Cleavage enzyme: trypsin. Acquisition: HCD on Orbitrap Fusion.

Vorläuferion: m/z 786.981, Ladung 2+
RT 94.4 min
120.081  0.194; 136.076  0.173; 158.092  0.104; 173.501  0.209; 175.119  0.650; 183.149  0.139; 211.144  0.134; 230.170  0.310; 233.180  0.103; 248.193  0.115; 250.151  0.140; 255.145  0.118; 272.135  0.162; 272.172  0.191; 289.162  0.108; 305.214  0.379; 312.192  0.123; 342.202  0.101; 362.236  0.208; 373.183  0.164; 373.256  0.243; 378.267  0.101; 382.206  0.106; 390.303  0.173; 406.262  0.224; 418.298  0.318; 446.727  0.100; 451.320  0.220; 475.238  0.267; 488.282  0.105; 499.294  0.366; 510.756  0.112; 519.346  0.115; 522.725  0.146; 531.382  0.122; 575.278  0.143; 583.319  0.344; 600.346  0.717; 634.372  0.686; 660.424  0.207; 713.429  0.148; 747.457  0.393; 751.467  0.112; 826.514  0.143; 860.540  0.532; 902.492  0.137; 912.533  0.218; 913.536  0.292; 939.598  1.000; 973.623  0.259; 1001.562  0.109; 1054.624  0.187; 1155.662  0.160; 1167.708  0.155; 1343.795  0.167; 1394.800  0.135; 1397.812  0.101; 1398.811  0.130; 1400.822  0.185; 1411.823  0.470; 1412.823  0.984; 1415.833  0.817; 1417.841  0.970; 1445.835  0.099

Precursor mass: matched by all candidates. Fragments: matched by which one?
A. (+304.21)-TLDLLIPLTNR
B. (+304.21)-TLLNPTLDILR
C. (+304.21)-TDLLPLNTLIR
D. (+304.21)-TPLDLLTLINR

A; (+304.21)-TLDLLIPLTNR. Totals of matched b and y ions: 14 for A, 5 for B, 7 for C and 4 for D.

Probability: 0.90
Fragment matches: {"939.598": "y8", "600.346": "y5", "634.372": "b3", "175.119": "y1", "860.540": "b5", "747.457": "b4", "305.214": "intact tag", "583.319": "y5-NH3", "973.623": "b6", "406.262": "b1", "1054.624": "y9", "373.183": "y3-NH3", "272.135": "y2-NH3", "1167.708": "y10", "713.429": "y6", "826.514": "y7", "312.192": "internal PLT", "519.346": "b2", "289.162": "y2", "158.092": "y1-NH3", "342.202": "internal LDL", "378.267": "a1"}